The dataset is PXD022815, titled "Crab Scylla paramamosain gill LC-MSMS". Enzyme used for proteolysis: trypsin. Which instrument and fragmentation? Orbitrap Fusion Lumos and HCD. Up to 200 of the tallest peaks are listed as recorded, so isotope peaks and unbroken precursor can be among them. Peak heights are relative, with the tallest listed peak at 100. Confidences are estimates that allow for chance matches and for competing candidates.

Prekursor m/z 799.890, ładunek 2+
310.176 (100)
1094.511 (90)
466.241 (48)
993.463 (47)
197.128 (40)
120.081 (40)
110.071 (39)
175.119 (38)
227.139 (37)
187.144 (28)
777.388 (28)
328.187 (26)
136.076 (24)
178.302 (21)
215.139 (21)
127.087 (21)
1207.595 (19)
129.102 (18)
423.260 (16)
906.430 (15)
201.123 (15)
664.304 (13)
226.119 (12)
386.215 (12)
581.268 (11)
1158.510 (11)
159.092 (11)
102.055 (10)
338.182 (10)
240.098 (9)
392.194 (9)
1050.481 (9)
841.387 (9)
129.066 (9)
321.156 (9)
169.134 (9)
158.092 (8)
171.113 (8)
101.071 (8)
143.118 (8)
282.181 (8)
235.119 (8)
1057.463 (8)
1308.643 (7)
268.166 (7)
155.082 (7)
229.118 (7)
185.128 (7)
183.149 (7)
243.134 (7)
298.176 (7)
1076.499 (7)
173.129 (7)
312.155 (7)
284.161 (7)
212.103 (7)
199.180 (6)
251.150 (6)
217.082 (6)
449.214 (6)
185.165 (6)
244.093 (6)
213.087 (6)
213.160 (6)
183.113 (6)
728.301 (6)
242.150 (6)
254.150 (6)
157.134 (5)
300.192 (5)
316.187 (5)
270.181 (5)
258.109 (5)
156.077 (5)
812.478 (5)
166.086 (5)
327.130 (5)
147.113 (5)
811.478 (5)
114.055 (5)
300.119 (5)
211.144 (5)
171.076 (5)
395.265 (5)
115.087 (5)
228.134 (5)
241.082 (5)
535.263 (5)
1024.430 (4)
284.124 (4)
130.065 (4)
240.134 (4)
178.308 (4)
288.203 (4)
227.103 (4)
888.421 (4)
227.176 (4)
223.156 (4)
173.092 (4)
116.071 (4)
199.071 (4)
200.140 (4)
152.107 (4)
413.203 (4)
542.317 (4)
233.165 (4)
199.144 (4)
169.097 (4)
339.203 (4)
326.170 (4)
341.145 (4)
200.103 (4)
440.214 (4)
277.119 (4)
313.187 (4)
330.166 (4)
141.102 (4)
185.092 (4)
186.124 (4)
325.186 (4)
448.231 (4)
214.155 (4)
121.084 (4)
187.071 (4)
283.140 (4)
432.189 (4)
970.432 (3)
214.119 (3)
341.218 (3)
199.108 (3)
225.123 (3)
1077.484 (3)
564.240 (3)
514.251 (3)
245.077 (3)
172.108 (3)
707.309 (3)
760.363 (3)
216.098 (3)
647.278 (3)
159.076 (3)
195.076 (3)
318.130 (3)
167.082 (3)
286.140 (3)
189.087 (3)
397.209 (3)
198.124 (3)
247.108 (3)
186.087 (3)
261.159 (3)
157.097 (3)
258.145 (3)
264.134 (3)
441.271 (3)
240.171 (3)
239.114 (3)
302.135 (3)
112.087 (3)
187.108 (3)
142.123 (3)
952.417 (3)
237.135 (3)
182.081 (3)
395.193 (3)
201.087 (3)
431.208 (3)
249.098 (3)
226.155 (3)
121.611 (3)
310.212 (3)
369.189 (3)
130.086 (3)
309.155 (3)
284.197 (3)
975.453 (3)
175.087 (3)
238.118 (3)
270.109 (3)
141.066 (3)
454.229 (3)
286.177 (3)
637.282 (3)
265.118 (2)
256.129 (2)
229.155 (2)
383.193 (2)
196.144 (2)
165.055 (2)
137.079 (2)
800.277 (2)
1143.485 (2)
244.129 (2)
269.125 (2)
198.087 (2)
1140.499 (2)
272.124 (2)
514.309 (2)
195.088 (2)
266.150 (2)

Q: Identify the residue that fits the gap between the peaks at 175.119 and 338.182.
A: The residue mass of tyrosine (Y) is 163.063, which matches the gap of 163.063.

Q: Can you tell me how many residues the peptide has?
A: The peptide has 13 residues.

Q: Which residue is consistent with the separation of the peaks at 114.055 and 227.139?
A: The two peaks differ by 113.084; this matches leucine or isoleucine (L/I), residue mass 113.084.

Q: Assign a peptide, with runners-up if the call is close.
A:
1) [Acetyl]-ALTITSELM[Oxidation]DQYR, probability 0.99

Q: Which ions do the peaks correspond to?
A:
b3-H2O+	310.176
y9-CH4SO+	1094.511
y3+	466.241
y8-CH4SO+	993.463
y1+	175.119
b2+	227.139
y6-CH4SO+	777.388
b3+	328.187
immonium Y	136.076
y10-CH4SO+	1207.595
b4-H2O+	423.260
y7-CH4SO+	906.430
y5-CH4SO+	664.304
y4+	581.268
y9+	1158.510
immonium E	102.055
y2+	338.182
y6+	841.387
y2-NH3+	321.156
y1-NH3+	158.092
immonium Q	101.071
y8+	1057.463
y11-CH4SO+	1308.643
internal TIT-H2O	298.176
internal SEL-H2O	312.155
y3-NH3+	449.214
y5+	728.301
a3+	300.192
internal TIT	316.187
b1+	114.055
internal TSE-H2O	300.119
b5+	542.317
a2+	199.144
internal SEL	330.166
y3-H2O+	448.231
y7+	970.432
y4-NH3+	564.240
internal TSE	318.130
b4+	441.271
immonium R-NH3	112.087
y7-H2O+	952.417
immonium Y isotope	137.079
y9-H2O+	1140.499